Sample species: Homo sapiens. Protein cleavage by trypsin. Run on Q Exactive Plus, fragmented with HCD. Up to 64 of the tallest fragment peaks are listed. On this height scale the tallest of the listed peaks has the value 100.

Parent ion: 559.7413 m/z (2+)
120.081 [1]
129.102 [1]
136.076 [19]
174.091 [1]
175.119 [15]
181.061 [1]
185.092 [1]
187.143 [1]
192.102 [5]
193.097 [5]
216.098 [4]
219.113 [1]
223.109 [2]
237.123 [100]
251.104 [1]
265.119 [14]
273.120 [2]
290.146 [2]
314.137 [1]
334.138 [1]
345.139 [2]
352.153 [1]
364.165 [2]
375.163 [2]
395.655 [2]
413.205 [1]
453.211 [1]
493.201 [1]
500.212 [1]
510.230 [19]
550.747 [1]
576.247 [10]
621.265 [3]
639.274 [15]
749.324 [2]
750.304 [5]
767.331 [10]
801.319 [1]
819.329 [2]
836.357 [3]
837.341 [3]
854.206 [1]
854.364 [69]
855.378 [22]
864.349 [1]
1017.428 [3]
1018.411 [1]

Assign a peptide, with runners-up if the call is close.
TYSQEGYDR [high]

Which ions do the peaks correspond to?
y1 (175.119) | y2 (290.146) | y3 (453.211) | y4 (510.230) | y5 (639.274) | y6 (767.331) | y7 (854.364) | y8 (1017.428) | b2 (265.119) | b3 (352.153) | y2-NH3 (273.120) | y4-NH3 (493.201) | y5-H2O (621.265) | y6-H2O (749.324) | y6-NH3 (750.304) | y6-H2O^2+ (375.163) | y7-H2O (836.357) | y7-NH3 (837.341) | y8-H2O^2+ (500.212) | b3-H2O (334.138) | a2 (237.123) | internal SQ (216.098) | internal YS-CO (223.109) | internal YS (251.104) | internal SQE (345.139) | immonium Y (136.076)

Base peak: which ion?
m/z 237.123 = a2; the first 2 residues (TY), charge 1+, minus CO.